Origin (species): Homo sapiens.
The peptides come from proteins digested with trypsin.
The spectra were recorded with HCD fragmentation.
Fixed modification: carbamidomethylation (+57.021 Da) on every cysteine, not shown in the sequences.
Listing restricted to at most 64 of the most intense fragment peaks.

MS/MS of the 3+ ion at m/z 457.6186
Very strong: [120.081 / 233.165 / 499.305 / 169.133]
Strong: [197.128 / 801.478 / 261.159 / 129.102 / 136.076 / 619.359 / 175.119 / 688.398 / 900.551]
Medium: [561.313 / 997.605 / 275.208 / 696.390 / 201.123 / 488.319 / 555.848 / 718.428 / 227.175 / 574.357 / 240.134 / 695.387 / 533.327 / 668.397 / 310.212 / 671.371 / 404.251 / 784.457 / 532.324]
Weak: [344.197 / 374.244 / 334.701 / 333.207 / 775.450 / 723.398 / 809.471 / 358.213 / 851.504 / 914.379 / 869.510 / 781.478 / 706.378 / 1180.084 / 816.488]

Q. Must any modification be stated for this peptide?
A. No reportable modification.

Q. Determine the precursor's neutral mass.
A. 1369.834 Da = 3 × (m/z − 1.00728).

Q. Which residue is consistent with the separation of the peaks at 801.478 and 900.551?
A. The step is 99.073; valine (V) has residue mass 99.068 and matches it.

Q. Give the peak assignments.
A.
* 120.081 = F immonium
* 129.102 = y1-H2O
* 169.133 = internal PV-CO
* 197.128 = internal PV
* 227.175 = internal LI
* 233.165 = a2
* 261.159 = b2
* 275.208 = y2
* 310.212 = internal IPV
* 333.207 = y9+++
* 374.244 = b3
* 404.251 = y3
* 499.305 = y9++
* 555.848 = y10++
* 574.357 = y5
* 671.371 = y6-NH3
* 688.398 = y6
* 784.457 = y7-NH3
* 801.478 = y7
* 900.551 = y8
* 997.605 = y9

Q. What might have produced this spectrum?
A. FLIPVLNGLEKK (0.99)